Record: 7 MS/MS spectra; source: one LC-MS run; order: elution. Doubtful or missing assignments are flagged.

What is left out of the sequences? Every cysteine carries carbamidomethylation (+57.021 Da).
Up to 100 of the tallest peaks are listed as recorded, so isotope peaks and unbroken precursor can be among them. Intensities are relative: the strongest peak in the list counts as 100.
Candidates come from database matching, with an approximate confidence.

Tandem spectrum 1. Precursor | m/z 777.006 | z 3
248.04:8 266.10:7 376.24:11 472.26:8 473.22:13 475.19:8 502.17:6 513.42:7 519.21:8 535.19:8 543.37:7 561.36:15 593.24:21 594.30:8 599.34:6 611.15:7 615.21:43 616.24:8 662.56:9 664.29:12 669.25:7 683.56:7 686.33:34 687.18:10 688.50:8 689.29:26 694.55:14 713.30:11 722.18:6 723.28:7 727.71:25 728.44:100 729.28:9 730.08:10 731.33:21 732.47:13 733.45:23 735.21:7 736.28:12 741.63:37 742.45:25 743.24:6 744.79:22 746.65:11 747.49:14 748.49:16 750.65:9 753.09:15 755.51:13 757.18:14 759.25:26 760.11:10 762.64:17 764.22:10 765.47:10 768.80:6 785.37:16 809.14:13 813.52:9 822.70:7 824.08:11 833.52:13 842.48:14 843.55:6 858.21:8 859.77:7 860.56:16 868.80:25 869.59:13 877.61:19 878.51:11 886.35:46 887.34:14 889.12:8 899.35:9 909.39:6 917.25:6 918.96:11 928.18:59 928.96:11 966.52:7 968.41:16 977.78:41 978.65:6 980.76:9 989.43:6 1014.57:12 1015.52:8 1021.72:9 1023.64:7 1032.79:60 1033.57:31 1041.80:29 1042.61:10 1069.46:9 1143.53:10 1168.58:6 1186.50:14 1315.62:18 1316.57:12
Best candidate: unassigned

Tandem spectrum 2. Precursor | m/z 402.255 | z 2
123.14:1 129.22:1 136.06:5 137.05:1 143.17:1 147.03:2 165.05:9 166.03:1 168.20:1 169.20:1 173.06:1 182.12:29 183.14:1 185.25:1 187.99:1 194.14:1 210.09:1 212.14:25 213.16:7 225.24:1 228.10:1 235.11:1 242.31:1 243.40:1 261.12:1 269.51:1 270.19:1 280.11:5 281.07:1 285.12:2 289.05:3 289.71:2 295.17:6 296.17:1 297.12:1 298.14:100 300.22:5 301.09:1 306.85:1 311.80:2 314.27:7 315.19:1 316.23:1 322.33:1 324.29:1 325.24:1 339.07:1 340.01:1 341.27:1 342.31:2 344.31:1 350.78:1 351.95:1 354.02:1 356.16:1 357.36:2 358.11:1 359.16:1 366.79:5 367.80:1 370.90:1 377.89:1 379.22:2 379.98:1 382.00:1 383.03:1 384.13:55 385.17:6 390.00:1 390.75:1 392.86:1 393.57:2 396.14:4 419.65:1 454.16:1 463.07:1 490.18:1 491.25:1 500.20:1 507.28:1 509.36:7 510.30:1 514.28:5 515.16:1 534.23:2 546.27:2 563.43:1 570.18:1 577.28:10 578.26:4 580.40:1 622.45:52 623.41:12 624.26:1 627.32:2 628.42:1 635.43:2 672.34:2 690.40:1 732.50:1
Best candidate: APKVIIY
Reliability: almost certain, 99%
Competing matches: n/a
Matched intensity: 31%
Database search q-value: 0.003
Peptide ends: one end was not made by the enzyme
Labelled peaks: 136.06 imm. Y, 165.05 y1-NH3, 182.12 y1, 280.11 b3-NH3, 295.17 y2, 366.79 y6++, 396.14 b4, 509.36 b5, 510.30 b5 isotope, 622.45 b6, 623.41 b6 isotope, 635.43 y5

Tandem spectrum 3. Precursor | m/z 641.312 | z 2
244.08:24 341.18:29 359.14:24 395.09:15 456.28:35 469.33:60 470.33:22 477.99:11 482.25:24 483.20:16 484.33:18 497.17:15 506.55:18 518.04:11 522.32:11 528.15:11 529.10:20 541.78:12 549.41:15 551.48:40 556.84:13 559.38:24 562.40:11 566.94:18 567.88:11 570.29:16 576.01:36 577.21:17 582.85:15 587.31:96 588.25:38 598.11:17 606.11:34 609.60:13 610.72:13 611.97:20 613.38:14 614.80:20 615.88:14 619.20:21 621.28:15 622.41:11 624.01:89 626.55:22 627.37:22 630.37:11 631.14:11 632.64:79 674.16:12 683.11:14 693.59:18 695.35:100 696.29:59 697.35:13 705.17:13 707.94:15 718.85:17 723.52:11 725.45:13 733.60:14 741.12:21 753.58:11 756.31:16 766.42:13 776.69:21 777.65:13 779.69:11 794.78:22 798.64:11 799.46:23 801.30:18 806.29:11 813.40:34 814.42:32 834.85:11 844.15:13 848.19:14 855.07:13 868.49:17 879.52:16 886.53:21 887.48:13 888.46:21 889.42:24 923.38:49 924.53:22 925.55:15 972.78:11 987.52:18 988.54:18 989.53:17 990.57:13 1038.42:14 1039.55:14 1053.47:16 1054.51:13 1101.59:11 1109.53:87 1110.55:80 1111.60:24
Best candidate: VTSAPMPEPQAPG
Reliability: almost certain, 99%
Competing matches: n/a
Matched intensity: 34%
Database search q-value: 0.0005
Peptide ends: one end was not made by the enzyme
Labelled peaks: 244.08 y3, 341.18 b4-H2O, 359.14 b4, 456.28 b5, 469.33 y5, 470.33 y5 isotope, 587.31 b6, 588.25 b6 isotope, 632.64 parent-H2O++, 695.35 y7, 696.29 y7 isotope, 813.40 b8, 923.38 y9, 924.53 y9 isotope, 1038.42 b10, 1109.53 b11

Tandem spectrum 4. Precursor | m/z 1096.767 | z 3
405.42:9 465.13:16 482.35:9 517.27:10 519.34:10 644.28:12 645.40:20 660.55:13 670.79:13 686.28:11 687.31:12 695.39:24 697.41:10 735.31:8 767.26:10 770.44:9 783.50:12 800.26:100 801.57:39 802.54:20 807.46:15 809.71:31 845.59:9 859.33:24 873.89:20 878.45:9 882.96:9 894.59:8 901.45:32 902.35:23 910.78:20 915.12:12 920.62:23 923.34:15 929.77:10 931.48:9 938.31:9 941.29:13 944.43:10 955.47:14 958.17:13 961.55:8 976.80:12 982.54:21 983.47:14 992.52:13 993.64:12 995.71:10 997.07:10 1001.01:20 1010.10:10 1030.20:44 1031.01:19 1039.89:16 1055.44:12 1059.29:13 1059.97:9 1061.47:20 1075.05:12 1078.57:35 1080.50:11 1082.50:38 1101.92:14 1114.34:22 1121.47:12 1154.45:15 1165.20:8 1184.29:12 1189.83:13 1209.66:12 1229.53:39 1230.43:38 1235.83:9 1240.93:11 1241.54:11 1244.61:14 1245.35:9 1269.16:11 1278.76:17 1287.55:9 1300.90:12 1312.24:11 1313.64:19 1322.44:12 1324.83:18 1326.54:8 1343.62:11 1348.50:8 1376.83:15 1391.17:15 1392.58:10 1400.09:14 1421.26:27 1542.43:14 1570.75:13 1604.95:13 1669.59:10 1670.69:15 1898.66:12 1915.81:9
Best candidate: KLDDGDYLCEDGCQNN[Deamidated]CPACTPGQAQHY selected as M+1
Reliability: more likely than not, 75%
Competing matches: KLDDGDYLCEDGCQ[Deamidated]NNCPACTPGQAQHY selected as M+1, less likely, 10%
Labelled peaks under the best match: 644.28 b6, 695.39 y12++, 800.26 y7, 807.46 b7, 809.71 y14++, 873.89 y15++, 901.45 y8, 902.35 y8 isotope, 920.62 b8, 982.54 y17++, 1030.20 b17++, 1039.89 y18++, 1061.47 y9, 1078.57 b18++, 1080.50 b9, 1209.66 b10, 1229.53 y11, 1230.43 y11 isotope, 1240.93 y21++, 1244.61 b21++, 1322.44 y22++, 1421.26 b25++, 1669.59 b14, 1898.66 b16

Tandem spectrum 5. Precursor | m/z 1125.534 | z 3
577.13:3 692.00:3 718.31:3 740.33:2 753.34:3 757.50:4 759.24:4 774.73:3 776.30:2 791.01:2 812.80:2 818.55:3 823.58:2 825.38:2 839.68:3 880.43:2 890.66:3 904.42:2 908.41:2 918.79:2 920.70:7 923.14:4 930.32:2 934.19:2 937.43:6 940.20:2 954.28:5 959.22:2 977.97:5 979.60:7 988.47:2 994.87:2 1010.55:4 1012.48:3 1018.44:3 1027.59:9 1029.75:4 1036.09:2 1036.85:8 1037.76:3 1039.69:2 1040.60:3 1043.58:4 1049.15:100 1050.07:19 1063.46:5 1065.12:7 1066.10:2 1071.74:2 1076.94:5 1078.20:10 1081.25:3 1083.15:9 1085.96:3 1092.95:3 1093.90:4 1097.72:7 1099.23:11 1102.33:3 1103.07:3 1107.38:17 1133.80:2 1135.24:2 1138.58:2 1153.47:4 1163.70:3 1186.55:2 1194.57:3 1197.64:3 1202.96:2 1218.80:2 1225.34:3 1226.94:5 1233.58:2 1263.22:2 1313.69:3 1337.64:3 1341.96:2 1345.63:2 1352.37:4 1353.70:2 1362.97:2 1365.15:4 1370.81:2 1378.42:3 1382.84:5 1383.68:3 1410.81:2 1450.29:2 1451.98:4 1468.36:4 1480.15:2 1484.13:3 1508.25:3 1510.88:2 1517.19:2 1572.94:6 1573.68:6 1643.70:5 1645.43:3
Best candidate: TQPPSVSGAPGQRVTISCTGSSSNIGAGYDVHW selected as M+1
Reliability: about even, 60%
Competing matches: TQPPSVSGAPGQRVTISCTGSSSN[Deamidated]IGAGYDVHW, less likely, 5%
Labelled peaks under the best match: 776.30 y6, 825.38 b9, 979.60 b11, 1049.15 y31+++, 1078.20 b22++, 1107.38 b12

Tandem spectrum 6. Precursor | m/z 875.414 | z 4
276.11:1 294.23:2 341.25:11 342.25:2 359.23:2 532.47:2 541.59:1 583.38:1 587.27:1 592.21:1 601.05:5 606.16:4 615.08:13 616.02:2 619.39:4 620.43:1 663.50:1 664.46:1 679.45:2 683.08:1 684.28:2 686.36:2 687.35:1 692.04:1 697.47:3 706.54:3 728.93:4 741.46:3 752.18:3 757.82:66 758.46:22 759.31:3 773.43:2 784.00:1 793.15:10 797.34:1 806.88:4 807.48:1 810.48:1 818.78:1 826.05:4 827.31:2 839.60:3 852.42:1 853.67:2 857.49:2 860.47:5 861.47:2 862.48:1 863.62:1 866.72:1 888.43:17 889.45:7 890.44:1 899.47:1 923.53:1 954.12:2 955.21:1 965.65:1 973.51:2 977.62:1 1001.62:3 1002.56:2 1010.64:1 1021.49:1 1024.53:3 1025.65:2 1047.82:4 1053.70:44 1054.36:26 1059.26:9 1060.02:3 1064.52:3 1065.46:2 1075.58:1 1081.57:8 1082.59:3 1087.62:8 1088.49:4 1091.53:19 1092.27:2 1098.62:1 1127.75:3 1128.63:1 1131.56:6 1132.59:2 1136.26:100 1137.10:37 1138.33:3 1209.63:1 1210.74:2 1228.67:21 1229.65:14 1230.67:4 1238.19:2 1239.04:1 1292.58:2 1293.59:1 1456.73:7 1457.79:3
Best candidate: NLLPEKDLTGFPGPLNDQDN[Deamidated]EDCINRHNVY
Reliability: about even, 45%
Competing matches: NLLPEKDLTGFPGPLNDQ[Deamidated]DNEDCINRHNVY, less likely, 30%; NLLPEKDLTGFPGPLN[Deamidated]DQDNEDCINRHNVY, less likely, 10%; NLLPEKDLTGFPGPLNDQDNEDCIN[Deamidated]RHNVY, less likely, 5%
Labelled peaks under the best match: 341.25 b3, 615.08 b11++, 706.54 y17+++, 757.82 y19+++, 806.88 y20+++, 839.60 y13++, 1001.62 y16-H2O++, 1024.53 b9, 1025.65 b9 isotope, 1053.70 y27+++, 1059.26 y17++, 1064.52 b10-NH3, 1065.46 b10-NH3 isotope, 1081.57 b10, 1082.59 b10 isotope, 1087.62 y18++, 1091.53 y28+++, 1136.26 y19++, 1228.67 b11, 1229.65 b11 isotope, 1238.19 y21++

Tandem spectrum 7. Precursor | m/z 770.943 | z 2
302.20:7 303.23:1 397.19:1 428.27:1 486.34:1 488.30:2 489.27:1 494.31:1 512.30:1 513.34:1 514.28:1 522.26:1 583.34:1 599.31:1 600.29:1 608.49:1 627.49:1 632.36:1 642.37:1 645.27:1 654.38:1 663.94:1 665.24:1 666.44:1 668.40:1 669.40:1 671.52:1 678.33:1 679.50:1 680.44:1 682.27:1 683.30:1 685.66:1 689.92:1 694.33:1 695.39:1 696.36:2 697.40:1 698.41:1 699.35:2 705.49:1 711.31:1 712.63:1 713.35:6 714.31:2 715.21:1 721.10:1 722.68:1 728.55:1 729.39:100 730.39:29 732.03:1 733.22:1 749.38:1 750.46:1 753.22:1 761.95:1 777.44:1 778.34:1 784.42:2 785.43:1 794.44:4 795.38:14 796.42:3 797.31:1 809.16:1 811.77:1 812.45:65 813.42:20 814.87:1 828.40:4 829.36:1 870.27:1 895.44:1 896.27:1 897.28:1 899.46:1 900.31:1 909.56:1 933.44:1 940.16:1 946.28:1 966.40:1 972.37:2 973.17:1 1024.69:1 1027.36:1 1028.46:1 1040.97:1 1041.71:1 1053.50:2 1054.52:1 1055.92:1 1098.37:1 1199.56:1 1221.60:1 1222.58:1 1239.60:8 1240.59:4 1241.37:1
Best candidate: ELSNGVIVKINNQL
Reliability: about even, 60%
Competing matches: n/a
Labelled peaks: 302.20 a3, 488.30 y4, 489.27 y4 isotope, 713.35 b7, 714.31 b7 isotope, 729.39 y6, 730.39 y6 isotope, 794.44 b8-H2O, 795.38 b8-NH3, 796.42 b8-NH3 isotope, 812.45 b8, 813.42 b8 isotope, 828.40 y7, 829.36 y7 isotope, 1053.50 b10, 1054.52 b10 isotope

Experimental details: The sample comes from Homo sapiens. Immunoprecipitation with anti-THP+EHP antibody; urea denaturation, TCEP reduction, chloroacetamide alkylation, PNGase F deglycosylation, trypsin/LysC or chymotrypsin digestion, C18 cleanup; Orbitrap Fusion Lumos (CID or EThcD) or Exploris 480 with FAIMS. Conditions of this sample: method: Orbitrap Fusion Lumos, chymotrypsin digest, CID. Protein digestion was performed with chymotrypsin. The spectra were recorded with CID fragmentation. MS2 resolution: low (0.5 m/z tolerance).